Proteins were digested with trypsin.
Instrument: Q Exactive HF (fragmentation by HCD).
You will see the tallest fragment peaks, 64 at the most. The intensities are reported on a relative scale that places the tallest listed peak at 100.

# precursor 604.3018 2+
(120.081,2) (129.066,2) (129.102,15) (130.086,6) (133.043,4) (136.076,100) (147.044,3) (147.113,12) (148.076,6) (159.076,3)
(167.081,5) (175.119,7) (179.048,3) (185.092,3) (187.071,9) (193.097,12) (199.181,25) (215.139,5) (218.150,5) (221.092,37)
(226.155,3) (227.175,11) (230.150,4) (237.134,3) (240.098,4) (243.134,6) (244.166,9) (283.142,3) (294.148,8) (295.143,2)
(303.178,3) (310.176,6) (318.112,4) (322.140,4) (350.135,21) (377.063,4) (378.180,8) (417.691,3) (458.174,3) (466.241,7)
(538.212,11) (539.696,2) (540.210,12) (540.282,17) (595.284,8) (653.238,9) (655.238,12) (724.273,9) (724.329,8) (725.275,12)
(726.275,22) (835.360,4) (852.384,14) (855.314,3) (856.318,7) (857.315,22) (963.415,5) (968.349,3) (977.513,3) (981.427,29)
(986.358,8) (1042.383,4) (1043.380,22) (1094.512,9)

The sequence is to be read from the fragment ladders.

Charge 2+ and m/z 604.3018 put the neutral mass of the precursor at 1206.589 Da.

y ions read from the C-terminal end; the starting point is water plus a proton (19.018):
y1 175.119: +156.101 = R
y2 303.178: +128.059 = Q
y3 466.241: +163.063 = Y
y4 595.284: +129.043 = E
y5 724.329: +129.045 = E
y6 852.384: +128.055 = Q
y7 981.427: +129.043 = E
y8 1094.512: +113.085 = L/I
MH+ exceeds the last y ion by 113.08, corresponding to L/I

The spectrum matches ILEQEEYQR, whose calculated mass is 1206.588 Da. Caveat: nothing in these steps tells L from I.

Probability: 99%
Ion assignments:
136.076	imm(Y)
981.427	y7
199.181	a2
852.384	y6
227.175	b2
1094.512	y8
724.329	y5
595.284	y4
466.241	y3
175.119	y1
963.415	y7-H2O
835.360	y6-NH3
303.178	y2
417.691	y6-H2O²⁺